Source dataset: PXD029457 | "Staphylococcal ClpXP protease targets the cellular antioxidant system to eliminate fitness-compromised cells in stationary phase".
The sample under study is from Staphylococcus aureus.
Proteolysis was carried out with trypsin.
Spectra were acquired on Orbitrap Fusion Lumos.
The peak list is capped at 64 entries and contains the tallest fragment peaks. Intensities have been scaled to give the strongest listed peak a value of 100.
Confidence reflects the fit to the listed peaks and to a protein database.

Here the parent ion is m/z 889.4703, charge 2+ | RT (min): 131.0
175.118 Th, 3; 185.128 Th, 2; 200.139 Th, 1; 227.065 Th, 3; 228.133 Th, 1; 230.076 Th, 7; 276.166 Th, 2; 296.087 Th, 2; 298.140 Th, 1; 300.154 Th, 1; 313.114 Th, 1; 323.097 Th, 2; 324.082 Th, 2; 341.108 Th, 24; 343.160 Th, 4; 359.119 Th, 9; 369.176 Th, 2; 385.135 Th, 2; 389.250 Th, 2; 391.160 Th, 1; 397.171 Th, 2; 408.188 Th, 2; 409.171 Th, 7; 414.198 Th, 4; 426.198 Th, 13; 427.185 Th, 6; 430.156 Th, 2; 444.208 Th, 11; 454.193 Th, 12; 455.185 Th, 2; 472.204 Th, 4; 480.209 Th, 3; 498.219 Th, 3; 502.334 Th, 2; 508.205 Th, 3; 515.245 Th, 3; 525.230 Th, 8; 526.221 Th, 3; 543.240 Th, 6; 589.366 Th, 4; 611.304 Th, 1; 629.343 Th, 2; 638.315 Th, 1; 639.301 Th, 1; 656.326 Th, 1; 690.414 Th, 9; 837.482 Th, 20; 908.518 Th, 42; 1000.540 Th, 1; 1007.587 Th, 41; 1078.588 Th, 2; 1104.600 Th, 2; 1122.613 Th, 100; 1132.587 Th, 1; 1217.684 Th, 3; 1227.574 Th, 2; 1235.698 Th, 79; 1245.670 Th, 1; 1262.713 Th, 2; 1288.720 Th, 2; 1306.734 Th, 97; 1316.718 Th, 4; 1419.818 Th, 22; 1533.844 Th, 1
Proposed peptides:
1. EN[Deamidated]NIAIDVAFTSLLTR: 0.85
2. ENN[Deamidated]IAIDVAFTSLLTR: 0.10
The peaks do not settle the modification site.
Modifications: deamidation on N2
Elemental formula: C78H128N20O27
Calculated mass: 1776.9258 Da
Precursor mass error: +0.2 ppm
Intensity explained: 87%
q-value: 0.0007
Protein match: 2,3-bisphosphoglycerate-dependent phosphoglycerate mutase (gpmA, P65708)
Location: 45-60
Species: Staphylococcus aureus
Neutral mass: 1776.926 Da
Order taken from the database: E1-N3
Peak annotations, taking the likeliest candidate: 175.118 (y1), 185.128 (internal IA), 200.139 (internal NI-CO), 227.065 (b2-H2O), 228.133 (internal NI), 230.076 (internal N[Deamidated]N), 276.166 (y2), 300.154 (internal AID), 341.108 (b3-H2O), 343.160 (internal N[Deamidated]NI), 359.119 (b3), 389.250 (y3), 414.198 (internal N[Deamidated]NIA), 444.208 (a4), 454.193 (b4-H2O), 472.204 (b4), 502.334 (y4), 515.245 (a5), 525.230 (b5-H2O), 543.240 (b5), 589.366 (y5), 638.315 (b6-H2O), 639.301 (b6-NH3), 656.326 (b6), 690.414 (y6), 837.482 (y7), 908.518 (y8), 1007.587 (y9), 1104.600 (y10-H2O), 1122.613 (y10), 1217.684 (y11-H2O), 1235.698 (y11), 1288.720 (y12-H2O), 1306.734 (y12), 1419.818 (y13)